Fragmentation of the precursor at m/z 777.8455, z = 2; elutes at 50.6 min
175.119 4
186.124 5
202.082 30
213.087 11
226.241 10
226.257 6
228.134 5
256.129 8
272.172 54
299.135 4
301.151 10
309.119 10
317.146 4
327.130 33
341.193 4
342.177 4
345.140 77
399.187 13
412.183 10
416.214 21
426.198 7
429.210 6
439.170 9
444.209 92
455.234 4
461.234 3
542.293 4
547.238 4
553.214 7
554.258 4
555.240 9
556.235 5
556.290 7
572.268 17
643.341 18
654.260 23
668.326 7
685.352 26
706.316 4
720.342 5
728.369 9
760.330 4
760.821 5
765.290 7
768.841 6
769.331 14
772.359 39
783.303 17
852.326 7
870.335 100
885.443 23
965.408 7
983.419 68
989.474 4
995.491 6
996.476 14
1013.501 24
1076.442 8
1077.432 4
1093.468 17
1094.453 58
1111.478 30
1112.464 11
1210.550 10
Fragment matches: 175.119 is y1, 202.082 is int. SN, 213.087 is b2-H2O, 228.134 is int. VQ, 272.172 is y2, 301.151 is int. SNV, 317.146 is a3, 327.130 is b3-H2O, 341.193 is y3-H3PO4, 342.177 is int. NVQ, 345.140 is b3, 416.214 is a4, 426.198 is b4-H2O, 429.210 is int. SNVQ, 439.170 is y3, 444.209 is b4, 455.234 is y4-H3PO4, 547.238 is y9-H2O++, 553.214 is y4, 554.258 is b5-H2O, 555.240 is b5-NH3, 556.290 is y5-H3PO4, 572.268 is b5, 654.260 is y5, 668.326 is b6-NH3, 685.352 is b6, 706.316 is y12++, 765.290 is y6-H2O, 768.841 is p-H2O++, 769.331 is p-NH3++, 772.359 is y7-H3PO4, 783.303 is y6, 852.326 is y7-H2O, 870.335 is y7, 885.443 is y8-H3PO4, 965.408 is y8-H2O, 983.419 is y8, 1013.501 is y9-H3PO4, 1093.468 is y9-H2O, 1094.453 is y9-NH3, 1111.478 is y9, 1210.550 is y10
Best match: (ac)-TSNVQLSETNS(ph)PR (prob. 99%)
Error: +2.7 ppm
Share of listed intensity explained: 85%
Cleavages seen: 11 of 12
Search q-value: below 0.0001
Observed mass: 1553.676 Da
Stretches of unproven order: S2-N3

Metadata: Species: Arabidopsis thaliana. The study tracks how the Arabidopsis phosphoproteome responds to abscisic acid over time in shoots and roots. Two-week-old wild-type Col-0 seedlings were treated with 50 µM ABA for 0, 15, 30 and 90 min, with three independent biological replicates per condition. Recorded for this sample: strain: Col-0; genotype: wild type; material: root; treatment: abscisic acid (ABA); dose: 50 µM; time: 0 min; extract: phosphopeptide enrichment (HAMMOC). The proteins had been digested by trypsin. The instrument was Q Exactive, and the fragmentation method was HCD.